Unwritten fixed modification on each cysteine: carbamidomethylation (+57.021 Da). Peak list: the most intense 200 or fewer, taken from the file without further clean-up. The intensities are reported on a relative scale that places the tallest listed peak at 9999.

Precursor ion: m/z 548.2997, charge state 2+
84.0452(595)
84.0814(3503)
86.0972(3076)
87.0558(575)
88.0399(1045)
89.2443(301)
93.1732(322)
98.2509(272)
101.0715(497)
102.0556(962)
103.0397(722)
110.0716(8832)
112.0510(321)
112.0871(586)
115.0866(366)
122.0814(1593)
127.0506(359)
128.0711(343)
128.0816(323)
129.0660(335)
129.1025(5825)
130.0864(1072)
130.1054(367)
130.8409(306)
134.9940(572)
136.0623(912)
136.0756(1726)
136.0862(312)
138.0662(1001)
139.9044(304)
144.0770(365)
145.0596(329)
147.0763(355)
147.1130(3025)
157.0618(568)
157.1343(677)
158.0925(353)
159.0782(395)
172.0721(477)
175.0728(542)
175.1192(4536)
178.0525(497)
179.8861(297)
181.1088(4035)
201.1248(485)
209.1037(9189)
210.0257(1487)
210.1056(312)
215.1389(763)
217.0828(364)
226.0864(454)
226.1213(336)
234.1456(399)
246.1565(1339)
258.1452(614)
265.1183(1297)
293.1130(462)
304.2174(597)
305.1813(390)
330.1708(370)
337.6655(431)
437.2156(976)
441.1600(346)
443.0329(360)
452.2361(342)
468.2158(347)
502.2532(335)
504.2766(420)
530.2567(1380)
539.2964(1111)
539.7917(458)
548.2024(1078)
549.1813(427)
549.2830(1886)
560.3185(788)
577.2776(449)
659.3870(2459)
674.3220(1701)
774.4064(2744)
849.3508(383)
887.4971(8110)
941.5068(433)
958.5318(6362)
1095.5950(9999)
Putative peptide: HALDVQKER (firm)
Elemental formula: C46H78N16O15; Theoretical neutral mass: 1094.5833 Da; Bonds covered: 6 of 8; Protein match: Mannan polymerase complexes subunit MNN9 (MNN9, P39107); Residues: 201-209; Protein's organism: Saccharomyces cerevisiae; Residues whose order the peaks leave open: Q6-E8
Peak identities:
parent+: 1095.5950
b2+: 209.1037
H immonium: 110.0716
y7+: 887.4971
y8+: 958.5318
y1+: 175.1192
a2+: 181.1088
K-NH3 immonium: 84.0814
L/I immonium: 86.0972
y6+: 774.4064
y5+: 659.3870
parent-H2O++: 539.2964
D immonium: 88.0399
b4+: 437.2156
E immonium: 102.0556
y4+: 560.3185
int KE: 258.1452
E-H2O immonium: 84.0452
R-NH3 immonium: 112.0871
Q immonium: 101.0715
y8-NH3+: 941.5068
y1-NH3+: 158.0925
b8-H2O++: 452.2361
b2+ 13C: 210.1056

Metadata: Species in the dataset: Chlamydomonas reinhardtii and Saccharomyces cerevisiae. Sample conditions: material: cell lysate; medium: full medium with 2% glucose; extract: GFP-Trap co-immunoprecipitation, on-bead tryptic digest. The proteins underwent trypsin digestion. The data come from Q Exactive HF. Fragment peaks have been charge-reduced to 1+ wherever their charge could be determined.